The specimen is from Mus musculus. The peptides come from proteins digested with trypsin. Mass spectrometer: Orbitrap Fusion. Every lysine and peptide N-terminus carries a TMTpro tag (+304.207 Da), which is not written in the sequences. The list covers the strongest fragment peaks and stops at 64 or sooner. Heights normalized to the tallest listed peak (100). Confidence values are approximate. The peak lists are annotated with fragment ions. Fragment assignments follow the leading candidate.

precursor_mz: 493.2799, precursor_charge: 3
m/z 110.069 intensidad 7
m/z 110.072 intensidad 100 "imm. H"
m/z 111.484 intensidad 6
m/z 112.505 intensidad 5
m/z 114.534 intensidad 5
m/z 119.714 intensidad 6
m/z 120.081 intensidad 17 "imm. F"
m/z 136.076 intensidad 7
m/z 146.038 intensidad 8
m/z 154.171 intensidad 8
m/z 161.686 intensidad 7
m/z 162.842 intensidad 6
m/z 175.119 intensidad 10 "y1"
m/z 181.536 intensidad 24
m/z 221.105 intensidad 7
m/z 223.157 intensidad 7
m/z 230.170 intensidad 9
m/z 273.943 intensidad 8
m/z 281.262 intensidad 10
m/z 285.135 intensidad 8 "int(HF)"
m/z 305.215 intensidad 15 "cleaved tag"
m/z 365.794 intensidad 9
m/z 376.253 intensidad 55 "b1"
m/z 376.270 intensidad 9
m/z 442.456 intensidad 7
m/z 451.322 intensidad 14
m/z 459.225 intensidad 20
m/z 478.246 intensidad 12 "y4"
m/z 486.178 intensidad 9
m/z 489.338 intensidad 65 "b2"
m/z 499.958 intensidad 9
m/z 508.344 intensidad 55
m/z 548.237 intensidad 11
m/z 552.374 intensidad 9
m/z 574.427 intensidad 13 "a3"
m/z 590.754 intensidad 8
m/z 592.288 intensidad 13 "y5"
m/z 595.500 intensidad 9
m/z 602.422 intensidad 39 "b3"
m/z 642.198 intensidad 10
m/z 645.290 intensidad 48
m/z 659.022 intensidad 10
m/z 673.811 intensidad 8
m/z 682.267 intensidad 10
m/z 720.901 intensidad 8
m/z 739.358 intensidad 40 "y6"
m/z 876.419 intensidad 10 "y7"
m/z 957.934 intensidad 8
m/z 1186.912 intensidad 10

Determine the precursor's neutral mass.
1476.818 Da, where the mass equals 3 times (m/z − 1.00728).

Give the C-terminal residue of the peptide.
Arginine (R).

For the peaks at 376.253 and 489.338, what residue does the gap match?
It works out to 113.085, which fits leucine or isoleucine (L/I) (residue mass 113.084).

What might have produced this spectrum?
ALLHFNSICR
Match probability: 99%
Other candidates: nothing close

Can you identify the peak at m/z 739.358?
The m/z 739.358 peak is y6, meaning the last 6 residues (FNSICR), charge 1+.